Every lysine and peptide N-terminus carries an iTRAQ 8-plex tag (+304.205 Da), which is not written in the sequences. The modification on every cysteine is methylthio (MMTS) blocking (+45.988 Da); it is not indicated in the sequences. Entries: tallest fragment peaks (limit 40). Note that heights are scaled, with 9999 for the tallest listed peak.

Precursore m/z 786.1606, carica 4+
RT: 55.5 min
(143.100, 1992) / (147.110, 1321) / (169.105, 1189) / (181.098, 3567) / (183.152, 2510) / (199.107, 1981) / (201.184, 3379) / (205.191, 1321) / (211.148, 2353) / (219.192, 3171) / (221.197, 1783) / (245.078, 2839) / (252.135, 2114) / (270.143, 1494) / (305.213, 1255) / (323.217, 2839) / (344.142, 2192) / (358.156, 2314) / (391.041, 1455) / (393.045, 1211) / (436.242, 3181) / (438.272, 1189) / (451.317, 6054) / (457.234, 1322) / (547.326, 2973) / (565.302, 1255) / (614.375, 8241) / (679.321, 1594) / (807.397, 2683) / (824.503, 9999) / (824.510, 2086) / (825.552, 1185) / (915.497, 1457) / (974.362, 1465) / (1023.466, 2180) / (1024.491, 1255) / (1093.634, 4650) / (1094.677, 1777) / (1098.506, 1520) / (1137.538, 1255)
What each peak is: 451.317: y1 +K, 614.375: y2 +Y, 824.510: y4 +PL, 1093.634: y7 +PTA, 547.326: y7^2, 436.242: b1 +M, 565.302: b2 +E, 807.397: b4 +NQ, 1023.466: b6 +SE, 252.135: int(PTA-H2O), 270.143: int(PTA), 344.142: int(DID), 358.156: int(IDE), 305.213: cleaved tag
ID: MENQSENNDIDEVIIPTAPLYK - high
Precursor mass error: -0.9 ppm
Bond coverage: 8 of 21
Protein's organism: Homo sapiens
Observed mass: 3140.613 Da

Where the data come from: Species: Homo sapiens. Experimental condition: strain: Calu-3; material: cells. Protein digestion was performed with trypsin. Spectrometer: TripleTOF 5600.